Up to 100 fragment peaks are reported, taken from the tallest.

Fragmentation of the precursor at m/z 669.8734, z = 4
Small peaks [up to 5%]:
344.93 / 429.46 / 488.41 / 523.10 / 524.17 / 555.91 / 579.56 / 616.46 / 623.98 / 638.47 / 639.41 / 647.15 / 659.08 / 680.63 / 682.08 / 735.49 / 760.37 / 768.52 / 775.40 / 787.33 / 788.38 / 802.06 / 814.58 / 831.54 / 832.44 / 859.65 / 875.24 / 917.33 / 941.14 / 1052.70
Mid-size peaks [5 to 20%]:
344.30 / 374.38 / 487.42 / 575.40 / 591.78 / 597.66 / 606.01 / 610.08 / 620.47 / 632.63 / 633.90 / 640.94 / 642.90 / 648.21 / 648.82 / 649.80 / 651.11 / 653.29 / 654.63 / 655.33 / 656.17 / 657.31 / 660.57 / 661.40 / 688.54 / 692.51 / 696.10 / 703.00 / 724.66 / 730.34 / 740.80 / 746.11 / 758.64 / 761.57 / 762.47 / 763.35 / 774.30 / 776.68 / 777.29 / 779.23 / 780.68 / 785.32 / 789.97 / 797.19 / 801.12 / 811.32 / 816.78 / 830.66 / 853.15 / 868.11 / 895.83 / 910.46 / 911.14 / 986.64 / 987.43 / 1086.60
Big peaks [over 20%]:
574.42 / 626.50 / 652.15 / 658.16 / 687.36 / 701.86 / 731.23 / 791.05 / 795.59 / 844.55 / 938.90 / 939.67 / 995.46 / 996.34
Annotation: 374.38 is y3; 487.42 is y4; 574.42 is y5; 687.36 is y6; 344.30 is y6^2; 1086.60 is b10; 746.11 is b13^2; 795.59 is b14^2; 938.90 is b17^2; 995.46 is b18^2; 701.86 is b19^3; 986.64 is b18-H2O^2; 655.33 is y18^3 or b12-H2O^2; 811.32 is b22^3 or y22-H2O^3; 488.41 is y4 13C; 575.40 is y5 13C; 688.54 is y6 13C
Best hit: NIC(+57.02)KVVEVGSKIYVDDGLISLQVK
Estimated probability: 99%
Modified residues: carbamidomethylation on C3; Calculated mass: 2675.4568 Da; Matched intensity: 35%; Protein: Pyruvate kinase PKM (Pkm, P52480); Protein positions: 163-186; Species: Mus musculus; Neutral mass: 2675.464 Da; Stretches of unproven order: N1-S10, K11-Y13, D15-G17, Q22-K24

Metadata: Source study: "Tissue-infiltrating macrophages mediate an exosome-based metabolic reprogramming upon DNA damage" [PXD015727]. Sample from Mus musculus. Sample details: run type: fraction series; material: bone marrow-derived macrophage conditioned medium; medium: serum-free medium; time: 24 hours culture; extract: SDS-PAGE gel slices, in-gel trypsin digest. The protein sample was treated with trypsin for digestion. The mass spectrometer was LTQ Orbitrap. Expect fragment mass errors of up to 0.5 m/z.